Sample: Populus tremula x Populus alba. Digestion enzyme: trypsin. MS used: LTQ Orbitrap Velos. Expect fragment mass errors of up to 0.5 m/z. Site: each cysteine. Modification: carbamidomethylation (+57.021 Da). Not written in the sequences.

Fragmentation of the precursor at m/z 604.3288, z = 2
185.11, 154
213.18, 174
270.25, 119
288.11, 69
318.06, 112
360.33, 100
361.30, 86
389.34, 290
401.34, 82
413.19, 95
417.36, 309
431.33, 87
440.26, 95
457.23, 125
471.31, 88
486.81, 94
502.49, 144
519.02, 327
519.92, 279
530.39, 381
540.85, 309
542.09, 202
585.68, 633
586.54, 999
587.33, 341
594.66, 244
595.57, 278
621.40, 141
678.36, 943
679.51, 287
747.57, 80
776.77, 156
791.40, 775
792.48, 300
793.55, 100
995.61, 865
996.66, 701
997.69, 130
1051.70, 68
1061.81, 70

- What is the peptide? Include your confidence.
  LVGFIGCTNVK (confidence 0.99)

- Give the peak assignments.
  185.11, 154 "a2"
213.18, 174 "b2"
270.25, 119 "b3"
288.11, 69 "?"
318.06, 112 "?"
360.33, 100 "y3"
361.30, 86 "?"
389.34, 290 "a4"
401.34, 82 "?"
413.19, 95 "?"
417.36, 309 "b4"
431.33, 87 "?"
440.26, 95 "?"
457.23, 125 "?"
471.31, 88 "?"
486.81, 94 "?"
502.49, 144 "?"
519.02, 327 "?"
519.92, 279 "?"
530.39, 381 "b5"
540.85, 309 "?"
542.09, 202 "?"
585.68, 633 "?"
586.54, 999 "?"
587.33, 341 "?"
594.66, 244 "?"
595.57, 278 "p-18(2+)"
621.40, 141 "y5"
678.36, 943 "y6"
679.51, 287 "y6 isotope"
747.57, 80 "b7"
776.77, 156 "?"
791.40, 775 "y7"
792.48, 300 "y7 isotope"
793.55, 100 "?"
995.61, 865 "y9"
996.66, 701 "y9 isotope"
997.69, 130 "?"
1051.70, 68 "?"
1061.81, 70 "b10"

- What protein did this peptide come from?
  Rhamnogalacturonase A/B/Epimerase-like pectate lyase domain-containing protein (POPTR_016G051200, B9II39, Populus trichocarpa), residues 177 to 187 (shared; other genes: 1).

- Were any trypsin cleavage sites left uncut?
  It has none.

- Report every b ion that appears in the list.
  b2, b3, b4, b5, b7 and b10.

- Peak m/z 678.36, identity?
  m/z 678.36 is y6: the last 6 residues (GCTNVK), charge 1+.